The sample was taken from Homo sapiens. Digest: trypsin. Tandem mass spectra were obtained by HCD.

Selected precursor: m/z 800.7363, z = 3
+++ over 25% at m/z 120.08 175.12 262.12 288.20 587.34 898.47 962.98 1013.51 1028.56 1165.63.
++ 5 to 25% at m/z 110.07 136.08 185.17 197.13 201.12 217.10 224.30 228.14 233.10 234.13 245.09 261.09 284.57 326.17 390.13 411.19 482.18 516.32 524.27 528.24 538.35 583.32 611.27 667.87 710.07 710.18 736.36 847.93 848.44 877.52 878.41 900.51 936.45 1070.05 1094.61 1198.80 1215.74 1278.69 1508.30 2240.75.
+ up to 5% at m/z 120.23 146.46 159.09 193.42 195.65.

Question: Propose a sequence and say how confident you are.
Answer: FNLTETSEAEIHQSFQHLLR, high, 99%

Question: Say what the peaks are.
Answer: 120.08 F immonium; 262.12 b2; 1028.56 y8; 1013.51 y17(2+); 898.47 y15(2+); 1165.63 y9; 175.12 y1; 962.98 y16(2+); 288.20 y2; 1070.05 y18(2+); 900.51 y7; 110.07 H immonium; 847.93 y14(2+); 245.09 b2-NH3; 1278.69 y10; 538.35 y4; 583.32 y9(2+); 228.14 int(NL); 234.13 a2

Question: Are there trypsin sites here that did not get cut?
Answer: No missed sites.

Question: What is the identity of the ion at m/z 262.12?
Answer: The signal at m/z 262.12 corresponds to b2, namely the first 2 residues (FN), charge 1+.

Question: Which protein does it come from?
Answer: Alpha-1-antichymotrypsin (SERPINA3, P01011), residues 105 to 124.